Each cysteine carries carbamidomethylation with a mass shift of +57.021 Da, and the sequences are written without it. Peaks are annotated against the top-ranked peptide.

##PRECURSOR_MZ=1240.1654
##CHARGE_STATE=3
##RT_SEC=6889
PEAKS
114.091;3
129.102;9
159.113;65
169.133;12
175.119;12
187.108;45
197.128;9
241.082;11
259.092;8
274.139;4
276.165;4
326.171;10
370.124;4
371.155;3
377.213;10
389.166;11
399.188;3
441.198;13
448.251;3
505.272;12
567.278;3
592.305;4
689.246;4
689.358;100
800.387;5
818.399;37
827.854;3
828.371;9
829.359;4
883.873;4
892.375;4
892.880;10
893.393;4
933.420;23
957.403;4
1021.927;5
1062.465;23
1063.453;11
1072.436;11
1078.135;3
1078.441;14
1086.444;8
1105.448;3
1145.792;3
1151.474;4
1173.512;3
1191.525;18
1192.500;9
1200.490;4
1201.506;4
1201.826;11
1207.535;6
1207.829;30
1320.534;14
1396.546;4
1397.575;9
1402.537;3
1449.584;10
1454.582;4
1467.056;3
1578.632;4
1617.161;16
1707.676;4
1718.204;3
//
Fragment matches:
175.119 y_1 +R
276.165 y_2 +T
377.213 y_3 +T
448.251 y_4 +A
505.272 y_5 +G
592.305 y_6 +S
689.358 y_7 +P
818.399 y_8 +E
933.420 y_9 +D
1062.465 y_10 +E
1191.525 y_11 +E
1320.534 y_12 +E
1449.584 y_13 +E
1578.632 y_14 +E
1707.676 y_15 +E
1617.161 y_27++
187.108 b_2 +SV
274.139 b_3 +S
389.166 b_4 +D
829.359 b_8
800.387 y_8-H2O
1173.512 y_11-H2O
371.155 b_4-H2O
567.278 b_6-H2O
828.371 b_15-H3PO4++
892.880 b_16-H3PO4++
957.403 b_17-H3PO4++
1021.927 b_18-H3PO4++
1086.444 b_19-H3PO4++
159.113 a_2
169.133 internal PV-CO
197.128 internal PV
241.082 internal EE-H2O
259.092 internal EE
326.171 internal PVE
399.188 internal VSDP
441.198 internal DPVE
Interpretation: SVSDPVEDKKEQES(ph)DEEEEEEEEDEPSGATTR - very strong, 99%
Elemental formula: C144H225N38O75P
Theoretical neutral mass: 3717.4698 Da
Error: +1.2 ppm
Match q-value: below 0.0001
Source protein: Biorientation of chromosomes in cell division protein 1-like 1 (BOD1L1, Q8NFC6)
Position in protein: 2973-3004
Residues the ladder does not order: S1-V2, V6-D8, K9-E17

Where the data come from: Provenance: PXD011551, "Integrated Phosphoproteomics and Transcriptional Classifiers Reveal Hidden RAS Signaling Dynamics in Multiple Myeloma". Sample source (organism): Homo sapiens. Sample conditions: health: multiple myeloma; strain: AMO-1; extract: phosphopeptide enrichment (Fe3+-IMAC). Digested with trypsin. Fragmentation by HCD; spectra measured on Q Exactive Plus.